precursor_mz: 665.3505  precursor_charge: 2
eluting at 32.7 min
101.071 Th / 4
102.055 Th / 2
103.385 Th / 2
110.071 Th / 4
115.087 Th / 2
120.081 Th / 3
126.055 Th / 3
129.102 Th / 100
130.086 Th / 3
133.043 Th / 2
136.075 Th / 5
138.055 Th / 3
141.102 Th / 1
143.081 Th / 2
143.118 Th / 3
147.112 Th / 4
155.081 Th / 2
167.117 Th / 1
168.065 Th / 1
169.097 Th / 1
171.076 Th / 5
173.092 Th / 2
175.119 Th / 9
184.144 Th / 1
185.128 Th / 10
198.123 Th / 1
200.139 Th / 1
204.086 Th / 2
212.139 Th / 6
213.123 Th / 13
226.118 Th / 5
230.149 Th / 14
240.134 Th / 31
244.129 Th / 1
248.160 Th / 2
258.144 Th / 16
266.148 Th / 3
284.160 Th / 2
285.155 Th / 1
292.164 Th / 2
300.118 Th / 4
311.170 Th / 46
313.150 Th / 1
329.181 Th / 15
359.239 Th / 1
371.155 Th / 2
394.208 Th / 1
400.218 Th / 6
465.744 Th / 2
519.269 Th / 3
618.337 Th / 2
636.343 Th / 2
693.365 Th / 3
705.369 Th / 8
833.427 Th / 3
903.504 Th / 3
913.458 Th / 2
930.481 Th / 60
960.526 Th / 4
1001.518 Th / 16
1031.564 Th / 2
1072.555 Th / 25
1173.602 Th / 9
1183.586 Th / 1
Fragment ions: 175.119 y1 | 359.239 y3 | 519.269 y4 | 618.337 y5 | 705.369 y6 | 833.427 y7 | 930.481 y8 | 465.744 y8++ | 1001.518 y9 | 1072.555 y10 | 1173.602 y11 | 258.144 b2 | 329.181 b3 | 400.218 b4 | 913.458 y8-NH3 | 240.134 b2-H2O | 311.170 b3-H2O | 129.102 a1 | 230.149 a2 | 115.087 int AA-CO | 141.102 int AP-CO | 143.081 int AA | 155.081 int TA-H2O | 169.097 int AP | 173.092 int TA | 185.128 int AL | 198.123 int PQ-CO | 226.118 int PQ | 244.129 int TAA | 313.150 int PQS | 101.071 immonium Q | 133.043 immonium C(cam)
Call: (cam)-VTAAPQSVC(cam)ALR - 85%; anything else - 15%
Elemental formula: C55H96N18O18S
Monoisotopic mass: 1328.6871 Da
Intensity explained: 81%
Species: Homo sapiens
Observed mass: 1328.686 Da

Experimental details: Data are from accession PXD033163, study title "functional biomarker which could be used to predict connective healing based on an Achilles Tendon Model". organism=Homo sapiens. Sample conditions: material: Achilles tendon biopsy; clinical group: acute Achilles tendon rupture; method: C18 nanoLC, Q Exactive HF, data-dependent HCD. The proteins had been digested by trypsin. Fragmented by HCD.